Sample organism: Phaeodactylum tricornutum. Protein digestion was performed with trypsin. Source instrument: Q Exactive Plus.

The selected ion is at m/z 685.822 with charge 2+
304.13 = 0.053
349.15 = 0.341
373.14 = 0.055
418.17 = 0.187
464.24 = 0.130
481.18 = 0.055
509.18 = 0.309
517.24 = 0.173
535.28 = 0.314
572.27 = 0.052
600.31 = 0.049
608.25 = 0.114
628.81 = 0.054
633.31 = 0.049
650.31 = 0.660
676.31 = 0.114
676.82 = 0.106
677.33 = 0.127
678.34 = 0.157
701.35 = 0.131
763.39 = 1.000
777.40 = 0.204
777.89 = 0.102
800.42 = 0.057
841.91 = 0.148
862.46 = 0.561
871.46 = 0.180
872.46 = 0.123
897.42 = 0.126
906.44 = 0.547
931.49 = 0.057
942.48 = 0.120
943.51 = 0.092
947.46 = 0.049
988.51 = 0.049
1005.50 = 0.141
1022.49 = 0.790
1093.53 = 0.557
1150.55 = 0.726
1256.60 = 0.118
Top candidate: (+57.02)-YGAC(+57.02)VIDASTTR
Probability correct: 85%
Modified residues: carbamidomethylation on the N-terminus and carbamidomethylation on C4
Monoisotopic mass: 1369.6296 Da
Matched intensity: 62%
Bonds covered: 8 of 11
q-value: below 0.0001
Organism: Phaeodactylum tricornutum
Order taken from the database: S9-R12
Matched peaks:
304.13 = 0.053 [?]
349.15 = 0.341 [b3]
373.14 = 0.055 [?]
418.17 = 0.187 [?]
464.24 = 0.130 [y4]
481.18 = 0.055 [a4]
509.18 = 0.309 [b4]
517.24 = 0.173 [?]
535.28 = 0.314 [y5]
572.27 = 0.052 [?]
600.31 = 0.049 [?]
608.25 = 0.114 [b5]
628.81 = 0.054 [?]
633.31 = 0.049 [?]
650.31 = 0.660 [y6]
676.31 = 0.114 [?]
676.82 = 0.106 [?]
677.33 = 0.127 [?]
678.34 = 0.157 [?]
701.35 = 0.131 [?]
763.39 = 1.000 [y7]
777.40 = 0.204 [?]
777.89 = 0.102 [?]
800.42 = 0.057 [?]
841.91 = 0.148 [?]
862.46 = 0.561 [y8]
871.46 = 0.180 [?]
872.46 = 0.123 [?]
897.42 = 0.126 [?]
906.44 = 0.547 [?]
931.49 = 0.057 [?]
942.48 = 0.120 [?]
943.51 = 0.092 [?]
947.46 = 0.049 [?]
988.51 = 0.049 [?]
1005.50 = 0.141 [?]
1022.49 = 0.790 [y9]
1093.53 = 0.557 [y10]
1150.55 = 0.726 [y11]
1256.60 = 0.118 [?]